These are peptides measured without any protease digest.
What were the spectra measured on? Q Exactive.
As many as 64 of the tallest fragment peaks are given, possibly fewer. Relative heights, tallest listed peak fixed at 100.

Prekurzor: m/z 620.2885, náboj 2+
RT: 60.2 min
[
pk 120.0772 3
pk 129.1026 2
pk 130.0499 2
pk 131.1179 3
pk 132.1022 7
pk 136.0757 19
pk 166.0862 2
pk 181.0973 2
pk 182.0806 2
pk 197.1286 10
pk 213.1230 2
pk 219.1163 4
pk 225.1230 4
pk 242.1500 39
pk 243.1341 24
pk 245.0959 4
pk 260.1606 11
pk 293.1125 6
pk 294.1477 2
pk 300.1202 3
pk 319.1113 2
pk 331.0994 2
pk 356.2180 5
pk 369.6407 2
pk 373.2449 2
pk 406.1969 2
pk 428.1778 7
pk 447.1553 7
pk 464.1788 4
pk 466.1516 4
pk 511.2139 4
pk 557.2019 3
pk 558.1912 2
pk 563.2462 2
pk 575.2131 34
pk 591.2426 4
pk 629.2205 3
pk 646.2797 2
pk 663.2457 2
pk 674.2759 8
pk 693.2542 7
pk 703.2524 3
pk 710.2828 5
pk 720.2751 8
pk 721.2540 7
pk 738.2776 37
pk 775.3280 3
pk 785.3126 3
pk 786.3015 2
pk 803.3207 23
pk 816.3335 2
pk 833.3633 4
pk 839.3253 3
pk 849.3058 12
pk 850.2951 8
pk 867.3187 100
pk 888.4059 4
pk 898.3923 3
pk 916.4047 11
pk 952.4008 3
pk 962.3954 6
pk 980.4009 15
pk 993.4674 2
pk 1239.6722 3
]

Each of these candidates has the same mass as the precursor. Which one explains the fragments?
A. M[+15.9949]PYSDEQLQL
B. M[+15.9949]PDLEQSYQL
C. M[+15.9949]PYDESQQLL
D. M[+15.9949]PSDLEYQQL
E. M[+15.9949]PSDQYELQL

Final answer: E, M[+15.9949]PSDQYELQL.

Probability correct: 98%
Ion assignments:
132.1022 y1+
136.0757 imm(Y)
181.0973 b2-CH4SO+
242.1500 y2-H2O+
243.1341 y2-NH3+
245.0959 b2+
260.1606 y2+
293.1125 internal YE
300.1202 internal PSD
356.2180 y3-NH3+
373.2449 y3+
406.1969 internal YEL
428.1778 internal PSDQ
447.1553 b4+
511.2139 b5-CH4SO+
557.2019 b5-H2O+
558.1912 b5-NH3+
575.2131 b5+
591.2426 internal PSDQY
674.2759 b6-CH4SO+
710.2828 a6+
721.2540 b6-NH3+
738.2776 b6+
803.3207 b7-CH4SO+
839.3253 a7+
849.3058 b7-H2O+
850.2951 b7-NH3+
867.3187 b7+
916.4047 b8-CH4SO+
962.3954 b8-H2O+
980.4009 b8+